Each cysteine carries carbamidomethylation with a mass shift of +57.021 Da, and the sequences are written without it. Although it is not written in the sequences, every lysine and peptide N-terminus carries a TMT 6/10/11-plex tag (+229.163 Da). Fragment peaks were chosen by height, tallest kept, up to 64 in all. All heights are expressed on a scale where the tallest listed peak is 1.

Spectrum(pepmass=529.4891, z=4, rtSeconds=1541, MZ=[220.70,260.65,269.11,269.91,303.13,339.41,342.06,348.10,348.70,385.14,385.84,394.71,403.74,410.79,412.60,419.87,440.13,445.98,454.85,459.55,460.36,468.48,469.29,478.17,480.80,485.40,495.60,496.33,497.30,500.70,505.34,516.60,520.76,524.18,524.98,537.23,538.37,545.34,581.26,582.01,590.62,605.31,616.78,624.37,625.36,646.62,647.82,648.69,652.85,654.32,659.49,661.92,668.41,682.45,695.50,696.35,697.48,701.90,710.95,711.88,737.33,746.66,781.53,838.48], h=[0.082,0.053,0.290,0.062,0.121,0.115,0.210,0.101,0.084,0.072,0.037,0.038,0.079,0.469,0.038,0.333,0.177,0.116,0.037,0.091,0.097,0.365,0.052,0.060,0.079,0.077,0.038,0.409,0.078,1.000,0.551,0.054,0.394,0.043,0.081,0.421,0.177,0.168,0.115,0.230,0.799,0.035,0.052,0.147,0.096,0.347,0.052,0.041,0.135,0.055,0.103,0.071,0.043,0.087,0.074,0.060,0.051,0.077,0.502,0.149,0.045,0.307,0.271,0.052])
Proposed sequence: VSEHSS[Phospho]PEEEASPHQR 0.95 / VSEHS[Phospho]SPEEEASPHQR 0.05
Mods: phosphorylation on S6; Elemental formula: C81[13C]4H133N25[15N]O35P; Precursor mass error: +0.2 ppm; Bonds covered: 10 of 15; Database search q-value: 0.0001; Taxon: Mus musculus
Annotation, taking the likeliest candidate:
220.70: y3²⁺
269.11: y4²⁺
303.13: y2
348.10: y6²⁺
419.87: b6-H3PO4²⁺
440.13: y3
505.34: precursor-H3PO4⁴⁺
524.98: precursor-H2O⁴⁺
537.23: y4
538.37: y4 iso1
545.34: b3
582.01: b8²⁺
590.62: y10²⁺
624.37: y5
646.62: b9²⁺
661.92: b10-H3PO4²⁺
668.41: y12-H3PO4²⁺
682.45: b4
695.50: y6
710.95: b10²⁺
746.66: b11²⁺

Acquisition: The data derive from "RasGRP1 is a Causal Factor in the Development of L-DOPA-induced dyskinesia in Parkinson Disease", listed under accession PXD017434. In terms of species, the sample is from Mus musculus. Conditions of this sample: material: striatum; treatment: L-DOPA; extract: phosphopeptide enrichment (Fe-NTA). The protease here was trypsin. Precursors were fragmented using CID; instrument: Orbitrap Fusion. MS2 resolution: low (0.5 m/z tolerance).